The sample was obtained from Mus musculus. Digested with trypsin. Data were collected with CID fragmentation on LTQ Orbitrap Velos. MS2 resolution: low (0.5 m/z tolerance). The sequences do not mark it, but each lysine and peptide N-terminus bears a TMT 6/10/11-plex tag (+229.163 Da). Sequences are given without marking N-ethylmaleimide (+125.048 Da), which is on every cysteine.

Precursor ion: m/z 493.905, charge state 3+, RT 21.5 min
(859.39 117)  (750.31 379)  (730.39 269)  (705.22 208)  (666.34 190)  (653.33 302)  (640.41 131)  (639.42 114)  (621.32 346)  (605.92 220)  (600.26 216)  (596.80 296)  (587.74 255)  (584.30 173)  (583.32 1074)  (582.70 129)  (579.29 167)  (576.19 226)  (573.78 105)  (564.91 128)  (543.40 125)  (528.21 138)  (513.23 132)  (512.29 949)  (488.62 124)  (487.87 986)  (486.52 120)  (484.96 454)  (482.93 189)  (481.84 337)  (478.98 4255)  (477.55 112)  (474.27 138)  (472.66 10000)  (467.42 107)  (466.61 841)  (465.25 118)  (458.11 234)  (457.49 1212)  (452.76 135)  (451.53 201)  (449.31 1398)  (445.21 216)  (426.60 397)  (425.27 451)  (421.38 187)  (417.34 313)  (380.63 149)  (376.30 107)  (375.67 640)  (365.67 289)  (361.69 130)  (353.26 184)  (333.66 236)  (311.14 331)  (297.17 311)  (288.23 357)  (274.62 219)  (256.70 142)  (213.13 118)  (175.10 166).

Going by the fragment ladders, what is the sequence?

The 3+ precursor ion, m/z 493.905, has neutral mass 1478.693 Da.

y series read C-terminus first; origin at water plus a proton (19.018):
y2 288.23: +269.21 = possibly L/I + R (order not shown)
y3 425.27: +137.04 = H
y4 512.29: +87.02 = S
y5 583.32: +71.03 = A
y6 730.39: +147.07 = tentatively F, or M(+15.99)
Last y ion to whole peptide (MH+): 749.31 = possibly K(+229.16) + Y, after taking off the terminal +229.16 (order not shown)

With a proton (1.007) as the starting point, the b ladder from the N-terminus reads:
b1 458.11: +457.10 = C(+125.05) with the terminal +229.16
b2 621.32: +163.21 = Y
b3 750.31: +128.99 = E

Reading, N- to C-terminus: CYE[147.07 Da]ASH[269.21 Da] (unresolved stretches are given as masses).

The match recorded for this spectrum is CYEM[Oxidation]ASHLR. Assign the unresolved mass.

M[Oxidation] weighs 147.035, for the gap of 147.07.
LR weighs 269.185, for the gap of 269.21.
Whole peptide: calculated 1478.685 Da, measured 1478.693.

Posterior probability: 0.99
Ions assigned:
y2 288.23
y3 425.27
y4 512.29
y5 583.32
y6 730.39
y6++ 365.67
b1 458.11
b2 621.32
b3 750.31
b4++ 449.31
b7++ 596.80
b8++ 653.33
b7-H2O++ 587.74
precursor-H2O+++ 487.87
y4 M+1 513.23
y5 M+1 584.30